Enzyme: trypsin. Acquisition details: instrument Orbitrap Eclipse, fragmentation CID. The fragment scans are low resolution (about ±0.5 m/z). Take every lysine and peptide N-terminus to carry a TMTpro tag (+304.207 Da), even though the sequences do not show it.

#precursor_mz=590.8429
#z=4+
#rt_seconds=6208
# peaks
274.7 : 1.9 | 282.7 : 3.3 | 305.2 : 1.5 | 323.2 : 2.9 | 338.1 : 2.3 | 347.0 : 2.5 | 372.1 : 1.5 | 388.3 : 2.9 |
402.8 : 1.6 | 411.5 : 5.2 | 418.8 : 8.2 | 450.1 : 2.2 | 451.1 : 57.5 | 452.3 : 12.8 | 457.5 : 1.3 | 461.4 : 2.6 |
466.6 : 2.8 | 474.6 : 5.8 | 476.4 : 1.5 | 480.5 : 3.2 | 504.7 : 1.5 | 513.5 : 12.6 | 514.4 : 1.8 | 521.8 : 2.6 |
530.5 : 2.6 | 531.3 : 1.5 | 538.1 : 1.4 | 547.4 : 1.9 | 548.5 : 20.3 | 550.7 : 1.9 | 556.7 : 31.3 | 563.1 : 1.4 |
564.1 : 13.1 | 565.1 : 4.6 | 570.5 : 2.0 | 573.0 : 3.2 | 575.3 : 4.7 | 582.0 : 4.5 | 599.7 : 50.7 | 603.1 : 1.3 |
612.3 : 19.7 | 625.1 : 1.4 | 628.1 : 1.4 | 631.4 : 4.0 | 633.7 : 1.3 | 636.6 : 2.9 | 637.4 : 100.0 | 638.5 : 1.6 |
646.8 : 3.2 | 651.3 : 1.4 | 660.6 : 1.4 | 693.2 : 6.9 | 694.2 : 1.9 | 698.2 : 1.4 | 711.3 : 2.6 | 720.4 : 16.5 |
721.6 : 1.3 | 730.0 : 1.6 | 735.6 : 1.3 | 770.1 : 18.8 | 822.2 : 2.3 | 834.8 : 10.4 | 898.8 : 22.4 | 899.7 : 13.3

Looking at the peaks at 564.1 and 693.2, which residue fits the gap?
The two peaks differ by 129.1; this matches glutamate (E), residue mass 129.0.

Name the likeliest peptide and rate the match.
1. KVPEETM(ox)VEELK (98%)

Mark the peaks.
282.7 = y2^2, 347.0 = y3^2, 411.5 = y4^2, 418.8 = b2^2, 451.1 = y1, 452.3 = y1 M+1, 564.1 = y2, 565.1 = y2 M+1, 646.8 = b6^2, 693.2 = y3, 694.2 = y3 M+1, 720.4 = b7^2, 770.1 = b8^2, 822.2 = y4, 834.8 = b9^2, 898.8 = b10^2

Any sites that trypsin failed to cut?
Total missed: 1 (after K1).